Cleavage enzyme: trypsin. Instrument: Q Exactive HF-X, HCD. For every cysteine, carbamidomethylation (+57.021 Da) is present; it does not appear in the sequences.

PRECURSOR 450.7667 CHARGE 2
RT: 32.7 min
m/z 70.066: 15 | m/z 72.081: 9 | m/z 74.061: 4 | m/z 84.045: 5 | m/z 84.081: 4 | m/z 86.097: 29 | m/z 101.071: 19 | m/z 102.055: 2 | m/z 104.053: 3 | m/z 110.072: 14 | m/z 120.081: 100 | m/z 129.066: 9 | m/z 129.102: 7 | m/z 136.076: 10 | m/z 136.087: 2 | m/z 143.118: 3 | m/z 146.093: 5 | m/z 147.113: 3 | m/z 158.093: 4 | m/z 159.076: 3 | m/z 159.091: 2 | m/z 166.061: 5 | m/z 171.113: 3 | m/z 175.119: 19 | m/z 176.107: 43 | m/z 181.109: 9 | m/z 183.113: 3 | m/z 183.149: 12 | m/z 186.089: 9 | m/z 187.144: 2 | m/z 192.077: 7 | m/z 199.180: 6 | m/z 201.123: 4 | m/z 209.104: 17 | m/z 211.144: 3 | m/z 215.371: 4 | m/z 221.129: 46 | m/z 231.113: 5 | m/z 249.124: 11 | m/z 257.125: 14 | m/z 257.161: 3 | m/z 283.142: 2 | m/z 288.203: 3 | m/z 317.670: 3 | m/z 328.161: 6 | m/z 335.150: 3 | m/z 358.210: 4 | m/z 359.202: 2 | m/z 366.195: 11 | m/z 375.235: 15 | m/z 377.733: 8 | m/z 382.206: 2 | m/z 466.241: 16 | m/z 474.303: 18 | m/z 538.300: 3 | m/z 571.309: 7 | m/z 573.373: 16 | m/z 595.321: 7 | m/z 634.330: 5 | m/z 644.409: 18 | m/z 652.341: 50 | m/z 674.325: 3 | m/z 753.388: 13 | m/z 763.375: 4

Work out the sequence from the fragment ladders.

For the precursor at m/z 450.7667 in charge state 2+, the neutral mass is 899.519 Da.

y ions in order from the C-terminus, measured from water plus a proton (19.018):
y1 175.119: +156.101 = R
y2 288.203: +113.084 = L/I
y3 375.235: +87.032 = S
y4 474.303: +99.068 = V
y5 573.373: +99.070 = V
y6 644.409: +71.036 = A
Remaining mass between the last y ion and MH+: 256.12 = a gap consistent with Q + Q

b ladder, starting at 1.007 for a proton, read from the N-terminus:
b? 129.066: +128.059 = a mass that would fit Q, or A + G
b? 257.125: +128.059 = Q
b? 328.161: +71.036 = A

Together the steps give (128.059 Da)QAVVSLR, with each open stretch written as its mass. Any L could be I.

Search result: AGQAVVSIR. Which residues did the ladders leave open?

- AG: calculated 128.059, observed 128.059
Its calculated mass is 899.519 Da, and the precursor gives 899.519.

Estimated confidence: 0.99
Labelled peaks:
86.097  L/I immonium
175.119  y1
101.071  a2
474.303  y4
644.409  y6
573.373  y5
375.235  y3
257.125  b3
72.081  V immonium
129.066  b2
377.733  y7-18^2+
595.321  b7-18
328.161  b4
84.045  Q-17 immonium
358.210  y3-17
158.093  y1-17
288.203  y2